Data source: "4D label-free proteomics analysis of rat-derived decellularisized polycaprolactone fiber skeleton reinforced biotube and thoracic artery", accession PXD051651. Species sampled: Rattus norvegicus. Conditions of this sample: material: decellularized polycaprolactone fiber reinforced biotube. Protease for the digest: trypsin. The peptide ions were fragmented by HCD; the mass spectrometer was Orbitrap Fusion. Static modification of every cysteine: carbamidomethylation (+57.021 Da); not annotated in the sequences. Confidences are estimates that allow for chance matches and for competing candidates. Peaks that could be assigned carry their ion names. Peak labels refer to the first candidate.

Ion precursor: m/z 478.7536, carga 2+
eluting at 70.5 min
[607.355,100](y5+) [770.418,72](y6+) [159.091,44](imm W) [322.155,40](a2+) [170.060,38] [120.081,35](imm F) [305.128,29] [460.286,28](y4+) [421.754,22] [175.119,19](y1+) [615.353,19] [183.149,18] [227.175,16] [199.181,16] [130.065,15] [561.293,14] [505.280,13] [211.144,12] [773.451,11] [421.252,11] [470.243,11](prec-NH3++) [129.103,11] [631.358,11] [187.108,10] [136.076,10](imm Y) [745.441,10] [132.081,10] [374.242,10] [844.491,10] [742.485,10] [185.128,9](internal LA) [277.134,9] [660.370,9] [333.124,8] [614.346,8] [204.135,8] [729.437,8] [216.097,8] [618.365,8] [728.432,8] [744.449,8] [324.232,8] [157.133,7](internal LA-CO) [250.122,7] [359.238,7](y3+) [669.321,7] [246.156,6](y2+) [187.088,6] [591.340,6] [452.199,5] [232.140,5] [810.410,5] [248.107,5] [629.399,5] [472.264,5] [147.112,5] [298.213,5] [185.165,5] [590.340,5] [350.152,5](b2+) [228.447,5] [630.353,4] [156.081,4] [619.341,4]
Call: WYFTLAR - very strong
Modifications: none; Theoretical neutral mass: 955.4916 Da; Intensity explained: 44%; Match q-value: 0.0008; Precursor neutral mass: 955.493 Da; Order not shown by the fragments: none